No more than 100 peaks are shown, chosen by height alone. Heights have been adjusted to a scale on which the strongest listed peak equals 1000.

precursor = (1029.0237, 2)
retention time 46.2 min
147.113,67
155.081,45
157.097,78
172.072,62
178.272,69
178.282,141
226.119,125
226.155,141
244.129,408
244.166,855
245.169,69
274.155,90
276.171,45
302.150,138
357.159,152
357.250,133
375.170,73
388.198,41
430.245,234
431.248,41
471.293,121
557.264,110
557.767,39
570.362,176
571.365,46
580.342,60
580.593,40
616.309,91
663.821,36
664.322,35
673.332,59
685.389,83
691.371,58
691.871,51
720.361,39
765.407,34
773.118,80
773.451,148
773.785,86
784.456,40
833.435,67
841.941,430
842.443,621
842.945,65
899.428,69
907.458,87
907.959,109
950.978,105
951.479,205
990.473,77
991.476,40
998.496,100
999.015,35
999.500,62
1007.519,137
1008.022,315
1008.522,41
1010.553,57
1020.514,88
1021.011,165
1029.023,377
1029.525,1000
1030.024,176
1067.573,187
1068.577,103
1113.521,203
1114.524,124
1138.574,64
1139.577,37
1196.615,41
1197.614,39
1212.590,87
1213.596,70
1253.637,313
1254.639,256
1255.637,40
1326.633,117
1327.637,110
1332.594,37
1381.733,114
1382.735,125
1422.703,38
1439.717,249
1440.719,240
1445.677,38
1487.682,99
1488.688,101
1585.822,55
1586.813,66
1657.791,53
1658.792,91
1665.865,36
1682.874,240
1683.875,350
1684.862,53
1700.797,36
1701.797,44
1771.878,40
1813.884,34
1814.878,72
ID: [Carbamyl]-ISMPGFKGEGPEVDVNLPK (confidence 85%)
Formula: C91H145N23O29S
Error: +1.4 ppm
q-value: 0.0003
Source protein: Neuroblast differentiation-associated protein AHNAK (AHNAK, Q09666)
Species: Homo sapiens
Residues whose order the peaks leave open: G5-F6, P11-E12
Fragment annotation:
147.113 → y1
155.081 → internal-PG
157.097 → b1
226.119 → b2-H2O
226.155 → y2-H2O
244.129 → b2
244.166 → y2
245.169 → y2 isotope
276.171 → internal-FK
302.150 → internal-PGF
357.159 → b3-H2O
357.250 → y3
375.170 → b3
430.245 → internal-PGFK
431.248 → internal-PGFK isotope
471.293 → y4
570.362 → y5
571.365 → y5 isotope
616.309 → internal-PGFKGE
685.389 → y6
691.371 → y13++
691.871 → y13++ isotope
784.456 → y7
833.435 → y16-NH3++
841.941 → y16++
842.443 → y16++ isotope
842.945 → y16++ 2nd isotope
950.978 → y18++
951.479 → y18++ isotope
990.473 → b9
991.476 → b9 isotope
1010.553 → y9
1020.514 → p-NH3++
1021.011 → p-NH3++ isotope
1029.023 → p++
1067.573 → y10
1068.577 → y10 isotope
1196.615 → y11
1197.614 → y11 isotope
1253.637 → y12
1254.639 → y12 isotope
1255.637 → y12 2nd isotope
1381.733 → y13
1382.735 → y13 isotope
1487.682 → b14
1488.688 → b14 isotope
1585.822 → y15
1586.813 → y15 isotope
1682.874 → y16
1683.875 → y16 isotope
1700.797 → b16
1701.797 → b16 isotope
1813.884 → b17
1814.878 → b17 isotope

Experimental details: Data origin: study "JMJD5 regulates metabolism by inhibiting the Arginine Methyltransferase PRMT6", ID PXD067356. The study covers Homo sapiens and Mus musculus. Sample conditions: genotype: JMJD5 catalytically dead mutant. The peptides come from proteins digested with trypsin. Spectra were recorded on Orbitrap Fusion Lumos using HCD fragmentation.